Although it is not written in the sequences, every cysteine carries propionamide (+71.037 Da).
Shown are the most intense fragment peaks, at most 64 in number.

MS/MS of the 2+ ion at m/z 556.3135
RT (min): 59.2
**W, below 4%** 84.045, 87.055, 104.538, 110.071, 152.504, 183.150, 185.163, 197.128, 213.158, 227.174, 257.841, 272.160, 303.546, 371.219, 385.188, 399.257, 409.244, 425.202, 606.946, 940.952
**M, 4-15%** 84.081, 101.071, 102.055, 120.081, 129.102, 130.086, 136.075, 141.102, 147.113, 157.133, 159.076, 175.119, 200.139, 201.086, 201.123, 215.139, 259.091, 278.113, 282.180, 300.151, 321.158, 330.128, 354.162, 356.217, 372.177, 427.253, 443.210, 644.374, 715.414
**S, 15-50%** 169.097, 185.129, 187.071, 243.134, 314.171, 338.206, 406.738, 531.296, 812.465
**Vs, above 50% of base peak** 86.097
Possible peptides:
  GEIPALPLCK | confident, 99%
Precursor mass error: +1.6 ppm
Bonds covered: 7 of 9
From protein: Mitochondrial-processing peptidase subunit beta (PMPCB, E1B941)
Residues: 271-280
Order taken from the database: G1-E2, P7-L8
Peak identities: {"86.10": "Imm-L/I", "406.74": "y7^2+", "531.30": "y4", "812.47": "y7", "185.13": "int. AL", "243.13": "int. EI", "169.10": "int. PA", "187.07": "b2", "215.14": "int. EI-CO", "129.10": "y1-H2O", "644.37": "y5", "102.06": "Imm-E", "321.16": "y2", "159.08": "a2", "715.41": "y6", "84.08": "Imm-K-NH3", "282.18": "int. IPA", "147.11": "y1", "300.15": "b3", "157.13": "int. AL-CO", "141.10": "int. PA-CO", "130.09": "y1-NH3", "272.16": "a3", "385.19": "int. PLC", "84.05": "Imm-E-H2O"}

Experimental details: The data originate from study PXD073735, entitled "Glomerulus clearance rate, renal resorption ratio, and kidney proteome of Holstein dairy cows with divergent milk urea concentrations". The sample derives from Bos taurus. Sample details: strain: German Holstein; material: kidney cortex and medulla; medium: total mixed ration, 15% crude protein. The protein sample was treated with trypsin for digestion. Measurements were performed with Q Exactive HF as the instrument.